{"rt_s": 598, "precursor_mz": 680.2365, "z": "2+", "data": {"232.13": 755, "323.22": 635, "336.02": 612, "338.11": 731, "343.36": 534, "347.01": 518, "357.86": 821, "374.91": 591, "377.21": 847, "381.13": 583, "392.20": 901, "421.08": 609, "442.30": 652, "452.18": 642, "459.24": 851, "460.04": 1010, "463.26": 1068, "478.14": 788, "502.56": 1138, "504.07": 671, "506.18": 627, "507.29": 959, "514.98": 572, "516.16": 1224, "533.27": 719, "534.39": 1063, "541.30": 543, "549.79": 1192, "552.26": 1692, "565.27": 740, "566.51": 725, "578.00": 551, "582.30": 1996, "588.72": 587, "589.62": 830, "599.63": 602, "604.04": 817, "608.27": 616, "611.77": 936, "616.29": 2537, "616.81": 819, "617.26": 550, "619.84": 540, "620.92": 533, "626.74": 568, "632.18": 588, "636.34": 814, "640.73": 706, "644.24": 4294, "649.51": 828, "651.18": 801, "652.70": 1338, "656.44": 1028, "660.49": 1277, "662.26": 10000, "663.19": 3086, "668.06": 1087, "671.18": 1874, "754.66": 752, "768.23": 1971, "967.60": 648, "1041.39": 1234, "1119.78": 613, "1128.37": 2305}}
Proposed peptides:
  C(+57.02)ASGTDC(+57.02)TDC(+57.02)GR (confidence 90%)
PTMs: carbamidomethylation on C1, carbamidomethylation on C7 and carbamidomethylation on C10; Elemental formula: C47H78N18O23S3; Precursor error: -4.8 ppm; Matched intensity: 16%; Species: Prymnesium parvum; Residues the ladder does not order: C1-S3, G4-T5, C10-R12
What each peak is: y3 at 392.20; y7 2+ at 442.30; b5-H2O at 459.24; y4 at 507.29; y5 at 608.27; precursor-H2O 2+ at 671.18; y6 at 768.23; y9 at 1041.39; b10 or y10 at 1128.37

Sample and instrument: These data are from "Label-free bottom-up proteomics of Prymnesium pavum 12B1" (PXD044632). This sample is of Prymnesium parvum origin. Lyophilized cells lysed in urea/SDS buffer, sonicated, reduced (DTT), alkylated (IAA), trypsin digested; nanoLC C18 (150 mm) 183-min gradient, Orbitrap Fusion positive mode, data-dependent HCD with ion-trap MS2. The sample: strain: 12B1; material: lyophilized cell pellet; extract: tryptic peptides (urea/SDS lysate). The proteins underwent trypsin digestion. Fragmentation was carried out by CID, with Orbitrap Fusion as the instrument. MS2 resolution: low (0.5 m/z tolerance).